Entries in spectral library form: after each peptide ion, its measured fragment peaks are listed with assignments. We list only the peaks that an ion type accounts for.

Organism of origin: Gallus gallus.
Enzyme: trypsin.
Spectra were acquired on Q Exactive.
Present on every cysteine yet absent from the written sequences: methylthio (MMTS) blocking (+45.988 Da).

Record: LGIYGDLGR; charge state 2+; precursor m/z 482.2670
112.087|8 (imm R-NH3)
136.076|58 (imm Y)
143.116|24 (a2)
158.092|14 (y1-NH3)
175.119|42 (y1)
284.197|6 (b3)
336.119|10 (YGD internal)
345.222|64 (y3)
460.255|7 (y4)
517.274|56 (y5)
680.336|100 (y6)
793.421|9 (y7)
850.441|50 (y8)
Probability: 99%

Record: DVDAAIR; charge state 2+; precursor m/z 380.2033
175.118|32 (y1)
187.106|100 (a2)
258.108|10 (DAA internal)
288.203|4 (y2)
342.212|3 (y3-NH3)
359.240|7 (y3)
430.277|25 (y4)
528.282|3 (y5-NH3)
545.304|59 (y5)
Probability: 99%

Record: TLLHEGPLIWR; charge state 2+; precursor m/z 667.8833
102.054|13 (imm E)
110.072|87 (imm H)
159.093|18 (imm W)
175.119|55 (y1)
187.142|67 (a2)
197.130|18 (b2-H2O)
215.139|62 (b2)
361.198|11 (y2)
380.194|8 (LHE internal)
504.275|91 (y8^2)
594.328|11 (b5)
684.420|16 (y5)
741.440|100 (y6)
870.483|95 (y7)
1007.543|64 (y8)
Probability: 99%